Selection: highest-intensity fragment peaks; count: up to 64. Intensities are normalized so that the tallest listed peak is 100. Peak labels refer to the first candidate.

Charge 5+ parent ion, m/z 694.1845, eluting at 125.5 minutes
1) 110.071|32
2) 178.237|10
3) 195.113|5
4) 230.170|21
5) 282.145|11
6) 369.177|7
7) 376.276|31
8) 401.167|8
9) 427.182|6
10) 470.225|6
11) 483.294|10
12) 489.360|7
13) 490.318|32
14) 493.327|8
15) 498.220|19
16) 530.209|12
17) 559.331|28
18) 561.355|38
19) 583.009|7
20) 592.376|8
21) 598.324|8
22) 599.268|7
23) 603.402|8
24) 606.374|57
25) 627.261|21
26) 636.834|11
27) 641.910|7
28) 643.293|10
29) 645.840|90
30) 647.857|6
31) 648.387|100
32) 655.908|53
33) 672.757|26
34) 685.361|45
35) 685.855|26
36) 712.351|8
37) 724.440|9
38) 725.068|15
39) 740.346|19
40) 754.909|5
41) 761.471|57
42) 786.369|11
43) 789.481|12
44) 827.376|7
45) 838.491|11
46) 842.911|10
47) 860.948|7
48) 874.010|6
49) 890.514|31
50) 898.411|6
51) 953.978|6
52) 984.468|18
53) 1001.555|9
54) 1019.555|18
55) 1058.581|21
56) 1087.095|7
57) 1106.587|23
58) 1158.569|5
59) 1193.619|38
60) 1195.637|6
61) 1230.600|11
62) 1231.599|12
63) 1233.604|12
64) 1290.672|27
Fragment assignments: y1 +K[+229.1629] at 376.276; y2 +L at 489.360; y3 +N at 603.402; y4 +W at 789.481; y6 +PD at 1001.555; y7 +G at 1058.581; y8 +H at 1195.637; y8++ at 598.324; y9++ +V at 647.857; y11++ +VD at 754.909; y13++ +PD at 860.948; y15++ +DA at 953.978; b5++ at 493.327; b7++ +PE at 606.374; b8++ +V at 655.908; b9++ +H at 724.440; b9+++ at 483.294; b11++ +LD at 838.491; b11+++ at 559.331; b12++ +A at 874.010; b12+++ at 583.009; b16++ at 1087.095; b16+++ at 725.068; int(PDVD) at 427.182; imm. H at 110.071; intact tag at 230.170
Top hit: [+229.1629]-VDIK[+229.1629]APEVHLDAPDVDVHGPDWNLK[+229.1629]
Reliability: 99%
Next best: none
Elemental formula: C149[13C]12H251N36[15N]3O45 | Theoretical neutral mass: 3465.8865 Da | Cleavages seen: 16 of 24 | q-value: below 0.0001 | Protein: AHNAK nucleoprotein (AHNAK, A0ABI8ARF9) | Order not shown by the fragments: V1-A5, P6-E7, P13-D14, V15-D16, P20-D21

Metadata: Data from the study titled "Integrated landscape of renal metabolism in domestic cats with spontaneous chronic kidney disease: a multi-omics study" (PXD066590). In terms of species, the sample is from Felis catus. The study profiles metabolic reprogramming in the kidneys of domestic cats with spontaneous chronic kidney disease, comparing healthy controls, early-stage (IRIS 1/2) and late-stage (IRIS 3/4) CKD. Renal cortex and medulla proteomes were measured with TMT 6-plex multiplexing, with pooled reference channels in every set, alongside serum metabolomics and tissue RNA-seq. The sample: material: kidney medulla. The sample was digested using trypsin. Measurements were performed with Orbitrap Fusion Lumos as the instrument.